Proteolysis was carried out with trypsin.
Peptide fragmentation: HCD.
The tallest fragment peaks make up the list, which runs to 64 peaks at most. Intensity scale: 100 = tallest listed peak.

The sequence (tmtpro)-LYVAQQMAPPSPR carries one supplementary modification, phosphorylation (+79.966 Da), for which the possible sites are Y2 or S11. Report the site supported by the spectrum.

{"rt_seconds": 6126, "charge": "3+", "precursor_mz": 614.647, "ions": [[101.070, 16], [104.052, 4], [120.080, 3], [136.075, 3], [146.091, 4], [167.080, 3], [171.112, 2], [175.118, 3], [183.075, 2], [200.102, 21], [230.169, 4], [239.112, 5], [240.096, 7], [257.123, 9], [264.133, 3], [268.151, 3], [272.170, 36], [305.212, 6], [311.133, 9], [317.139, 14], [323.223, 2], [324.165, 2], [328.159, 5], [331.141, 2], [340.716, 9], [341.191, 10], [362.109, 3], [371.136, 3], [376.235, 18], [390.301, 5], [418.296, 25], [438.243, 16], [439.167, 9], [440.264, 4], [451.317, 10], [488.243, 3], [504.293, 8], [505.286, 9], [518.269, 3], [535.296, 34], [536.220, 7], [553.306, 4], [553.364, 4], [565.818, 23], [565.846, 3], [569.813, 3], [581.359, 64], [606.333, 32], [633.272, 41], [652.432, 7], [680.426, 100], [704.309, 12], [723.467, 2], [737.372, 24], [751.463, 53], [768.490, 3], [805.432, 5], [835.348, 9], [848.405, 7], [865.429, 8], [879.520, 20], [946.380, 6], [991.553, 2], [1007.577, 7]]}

Checked against b2 at 581.359, b3 at 680.426 and b4 at 751.463: S11 fits, no fit for Y2. It is on S11, making the peptide (tmtpro)-LYVAQQMAPPS(ph)PR.

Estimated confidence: 99%
Fragment assignments: 680.43 (b3), 581.36 (b2), 751.46 (b4), 633.27 (y5), 272.17 (y2), 535.30 (y5-H3PO4), 606.33 (y6-H3PO4), 418.30 (b1), 737.37 (y7-H3PO4), 200.10 (internal AQ), 879.52 (b5), 438.24 (y4-H3PO4), 101.07 (imm(Q)), 317.14 (y5^2+), 704.31 (y6), 341.19 (y3-H3PO4), 835.35 (y7), 439.17 (y3), 257.12 (internal QQ), 865.43 (y8-H3PO4), 652.43 (a3), 536.22 (y4), 1007.58 (b6), 946.38 (y8-NH3), 305.21 (tag ion), 328.16 (internal AQQ), 390.30 (a1), 553.36 (a2), 104.05 (imm(M)), 362.11 (internal PPS(ph)), 136.08 (imm(Y)), 175.12 (y1), 268.15 (y5-H3PO4^2+), 331.14 (internal QMA), 171.11 (internal VA), 723.47 (a4)